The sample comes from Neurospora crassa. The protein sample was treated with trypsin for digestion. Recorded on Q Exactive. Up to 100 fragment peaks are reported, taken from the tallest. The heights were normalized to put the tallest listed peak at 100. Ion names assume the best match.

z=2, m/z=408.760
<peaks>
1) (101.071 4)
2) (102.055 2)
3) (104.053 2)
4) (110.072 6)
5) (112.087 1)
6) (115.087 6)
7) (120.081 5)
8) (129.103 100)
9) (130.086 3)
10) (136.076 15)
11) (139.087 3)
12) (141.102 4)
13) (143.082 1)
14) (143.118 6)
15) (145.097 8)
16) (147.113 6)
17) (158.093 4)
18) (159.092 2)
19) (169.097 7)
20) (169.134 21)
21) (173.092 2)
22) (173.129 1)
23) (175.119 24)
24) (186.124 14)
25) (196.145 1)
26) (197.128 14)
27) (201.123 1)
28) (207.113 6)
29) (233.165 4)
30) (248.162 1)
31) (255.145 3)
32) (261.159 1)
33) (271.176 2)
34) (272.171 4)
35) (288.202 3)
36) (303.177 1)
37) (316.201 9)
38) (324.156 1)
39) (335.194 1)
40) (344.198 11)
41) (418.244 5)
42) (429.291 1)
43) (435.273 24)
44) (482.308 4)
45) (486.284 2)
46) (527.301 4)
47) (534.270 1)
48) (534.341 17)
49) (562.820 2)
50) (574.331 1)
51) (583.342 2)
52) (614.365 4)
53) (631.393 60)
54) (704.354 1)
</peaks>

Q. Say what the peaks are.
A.
112.087 imm(R-17)
120.081 imm(F)
158.093 y1-17
169.097 b2-17
169.134 internal PV-28
175.119 y1
186.124 b2
197.128 internal PV
233.165 internal FI-28
261.159 internal FI
271.176 y2-17
288.202 y2
316.201 y5^2+
344.198 internal PVF
418.244 y3-17
435.273 y3
534.341 y4
614.365 y5-17
631.393 y5

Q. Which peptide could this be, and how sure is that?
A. GKPVFIR, probability 99%

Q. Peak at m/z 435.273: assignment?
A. The identity of the m/z 435.273 peak is y3: the last 3 residues (FIR), charge 1+.

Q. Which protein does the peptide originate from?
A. Cytochrome b-c1 complex subunit Rieske, mitochondrial (fes-1, P07056), residues 128 to 134.

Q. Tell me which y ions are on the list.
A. y1, y2, y3, y4 and y5.